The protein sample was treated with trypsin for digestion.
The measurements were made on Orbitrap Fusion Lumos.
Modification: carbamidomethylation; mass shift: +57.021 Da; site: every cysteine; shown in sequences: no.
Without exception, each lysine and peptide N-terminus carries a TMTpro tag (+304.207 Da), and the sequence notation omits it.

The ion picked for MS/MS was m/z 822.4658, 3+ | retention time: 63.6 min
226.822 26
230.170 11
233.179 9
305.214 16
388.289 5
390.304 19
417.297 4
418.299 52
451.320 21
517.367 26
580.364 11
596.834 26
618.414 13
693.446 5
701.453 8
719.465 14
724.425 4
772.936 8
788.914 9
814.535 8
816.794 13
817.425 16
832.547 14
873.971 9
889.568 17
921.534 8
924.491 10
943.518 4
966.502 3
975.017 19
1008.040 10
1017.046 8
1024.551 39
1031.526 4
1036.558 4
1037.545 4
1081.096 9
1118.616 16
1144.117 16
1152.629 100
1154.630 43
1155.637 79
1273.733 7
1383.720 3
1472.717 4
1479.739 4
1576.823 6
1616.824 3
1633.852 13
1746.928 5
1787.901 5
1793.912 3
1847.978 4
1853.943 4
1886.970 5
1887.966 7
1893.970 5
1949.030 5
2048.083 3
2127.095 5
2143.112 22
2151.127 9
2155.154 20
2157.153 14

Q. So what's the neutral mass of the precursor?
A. 2464.376 Da, the result of (m/z minus 1.00728) times 3.

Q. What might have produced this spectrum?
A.
1. IVTTLGPATDRDNNLEK (99%)

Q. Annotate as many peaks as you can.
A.
451.320  y1
580.364  y2
693.446  y3
921.534  y5
1036.558  y6
596.834  y7^2
1576.823  y11
788.914  y11^2
1633.852  y12
817.425  y12^2
1746.928  y13
873.971  y13^2
1847.978  y14
924.491  y14^2
1949.030  y15
975.017  y15^2
2048.083  y16
1024.551  y16^2
418.299  b1
517.367  b2
618.414  b3
719.465  b4
832.547  b5
889.568  b6
1273.733  b10
772.936  b12^2
943.518  b15^2
1008.040  b16^2
1616.824  y12-17
966.502  y15-17^2
701.453  b4-18
814.535  b5-18
390.304  a1
816.794  p-17^3
305.214  cleaved tag

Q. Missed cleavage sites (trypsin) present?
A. 1; cleavage was missed after R11.

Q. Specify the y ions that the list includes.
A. y1, y2, y3, y5, y6, y7, y11, y12, y13, y14, y15 and y16.